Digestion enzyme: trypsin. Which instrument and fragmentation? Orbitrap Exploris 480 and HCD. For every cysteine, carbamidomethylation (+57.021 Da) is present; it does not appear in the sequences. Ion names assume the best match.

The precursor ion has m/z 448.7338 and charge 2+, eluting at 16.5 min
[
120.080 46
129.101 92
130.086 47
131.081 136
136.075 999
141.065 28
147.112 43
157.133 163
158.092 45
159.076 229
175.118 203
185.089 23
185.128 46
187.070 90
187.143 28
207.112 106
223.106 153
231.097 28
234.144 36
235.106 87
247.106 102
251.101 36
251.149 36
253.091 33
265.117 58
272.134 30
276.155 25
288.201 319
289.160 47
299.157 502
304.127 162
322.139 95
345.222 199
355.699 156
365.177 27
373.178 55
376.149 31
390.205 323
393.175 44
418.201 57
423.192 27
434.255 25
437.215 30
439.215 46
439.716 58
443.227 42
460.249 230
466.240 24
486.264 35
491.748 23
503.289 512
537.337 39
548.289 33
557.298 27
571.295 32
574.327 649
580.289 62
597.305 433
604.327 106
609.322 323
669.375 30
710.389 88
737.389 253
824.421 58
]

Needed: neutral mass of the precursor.
Multiplying (m/z − 1.00728) by 2 gives a neutral mass of 895.453 Da.

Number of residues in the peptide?
Residue count: 8.

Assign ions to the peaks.
| m/z | ion |
|---|---|
| 175.118 | y1 +R |
| 288.201 | y2 +L |
| 345.222 | y3 +G |
| 460.249 | y4 +D |
| 597.305 | y5 +H |
| 299.157 | y5²⁺ |
| 710.389 | y6 +I |
| 355.699 | y6²⁺ |
| 187.070 | b2 +DA |
| 437.215 | b4 +IH |
| 158.092 | y1-NH3 |
| 443.227 | y4-NH3 |
| 159.076 | a2 |

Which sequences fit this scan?
DAIHDGLR 0.98
Likely co-fragmented peptide: ASYAITNR/2 at m/z 448.24, with y2 289.160, b3 322.139, y3 390.205, b4 393.175, y4 503.289, y5 574.327, y6 737.389, y7 824.421